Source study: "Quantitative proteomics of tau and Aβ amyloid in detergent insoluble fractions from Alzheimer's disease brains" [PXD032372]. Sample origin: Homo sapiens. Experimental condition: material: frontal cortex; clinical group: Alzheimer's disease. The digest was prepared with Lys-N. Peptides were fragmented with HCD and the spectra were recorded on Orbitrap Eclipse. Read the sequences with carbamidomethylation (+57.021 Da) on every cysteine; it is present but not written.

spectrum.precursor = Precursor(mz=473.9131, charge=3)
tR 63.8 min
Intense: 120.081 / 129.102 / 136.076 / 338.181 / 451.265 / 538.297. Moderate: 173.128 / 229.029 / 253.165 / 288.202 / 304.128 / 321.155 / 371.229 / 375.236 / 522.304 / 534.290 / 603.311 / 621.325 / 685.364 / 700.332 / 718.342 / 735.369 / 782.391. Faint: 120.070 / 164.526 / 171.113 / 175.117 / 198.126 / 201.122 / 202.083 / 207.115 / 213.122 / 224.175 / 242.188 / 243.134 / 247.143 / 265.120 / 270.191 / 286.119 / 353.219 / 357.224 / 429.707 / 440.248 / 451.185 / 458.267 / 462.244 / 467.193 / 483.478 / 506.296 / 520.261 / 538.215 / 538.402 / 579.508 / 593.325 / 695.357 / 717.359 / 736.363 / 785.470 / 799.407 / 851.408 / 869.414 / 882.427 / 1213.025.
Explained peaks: 338.181 is y2, 451.265 is y3, 538.297 is y4, 685.364 is y5, 799.407 is y6, 242.188 is b2, 371.229 is b3, 534.290 is b4, 621.325 is b5, 735.369 is b6, 882.427 is b7, 321.155 is y2-NH3, 782.391 is y6-NH3, 869.414 is y7-NH3, 224.175 is b2-H2O, 353.219 is b3-H2O, 603.311 is b5-H2O, 717.359 is b6-H2O, 718.342 is b6-NH3, 506.296 is a4, 593.325 is a5, 173.128 is internal SI-CO, 201.122 is internal SI, 202.083 is internal SN, 243.134 is internal LE, 270.191 is internal IR, 357.224 is internal SIR, 120.081 is F immonium, 136.076 is Y immonium
Peptide: KLEYSNFSIRY
Confidence in the match: very high, 99%
Precursor error: -1.4 ppm
Share of listed intensity explained: 75%
Protein match: Acylphosphatase-2 (ACYP2, P14621)
Residues: 89-99
Organism: Homo sapiens
Measured neutral mass: 1418.717 Da